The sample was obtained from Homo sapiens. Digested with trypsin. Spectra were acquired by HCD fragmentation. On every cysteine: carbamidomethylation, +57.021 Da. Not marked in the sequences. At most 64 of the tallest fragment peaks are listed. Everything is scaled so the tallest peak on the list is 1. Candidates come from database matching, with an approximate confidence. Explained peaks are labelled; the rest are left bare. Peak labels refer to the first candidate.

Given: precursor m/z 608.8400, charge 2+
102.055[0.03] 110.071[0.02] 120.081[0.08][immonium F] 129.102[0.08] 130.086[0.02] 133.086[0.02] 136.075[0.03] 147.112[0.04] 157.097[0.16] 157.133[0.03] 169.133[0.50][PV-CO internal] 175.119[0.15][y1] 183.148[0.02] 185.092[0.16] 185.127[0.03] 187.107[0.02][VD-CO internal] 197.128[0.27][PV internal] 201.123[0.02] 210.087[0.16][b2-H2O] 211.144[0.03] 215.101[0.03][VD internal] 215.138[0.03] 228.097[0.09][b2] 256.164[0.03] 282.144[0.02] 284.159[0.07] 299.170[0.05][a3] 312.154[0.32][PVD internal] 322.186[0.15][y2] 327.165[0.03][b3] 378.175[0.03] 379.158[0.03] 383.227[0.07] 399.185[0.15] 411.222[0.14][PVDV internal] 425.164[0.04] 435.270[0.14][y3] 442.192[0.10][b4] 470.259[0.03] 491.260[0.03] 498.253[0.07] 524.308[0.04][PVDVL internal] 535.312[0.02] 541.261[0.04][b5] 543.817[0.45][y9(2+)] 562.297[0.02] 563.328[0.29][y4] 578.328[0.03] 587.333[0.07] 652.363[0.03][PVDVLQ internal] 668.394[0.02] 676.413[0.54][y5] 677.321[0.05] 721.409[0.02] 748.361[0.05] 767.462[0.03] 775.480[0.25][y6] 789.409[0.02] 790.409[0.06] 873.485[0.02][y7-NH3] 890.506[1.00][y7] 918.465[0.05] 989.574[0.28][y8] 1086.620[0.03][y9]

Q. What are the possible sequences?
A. [Carbamyl]-SPVDVLQIFR
Conf.: 99%
Competing matches: n/a

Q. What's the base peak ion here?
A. m/z 890.506 is y7: the last 7 residues (DVLQIFR), charge 1+.

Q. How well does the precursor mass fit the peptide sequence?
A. Using the theoretical m/z of 608.8379, one obtains an error of +3.5 ppm.

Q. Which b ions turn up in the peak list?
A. b2, b3, b4 and b5.

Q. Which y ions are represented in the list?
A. y1, y2, y3, y4, y5, y6, y7, y8 and y9.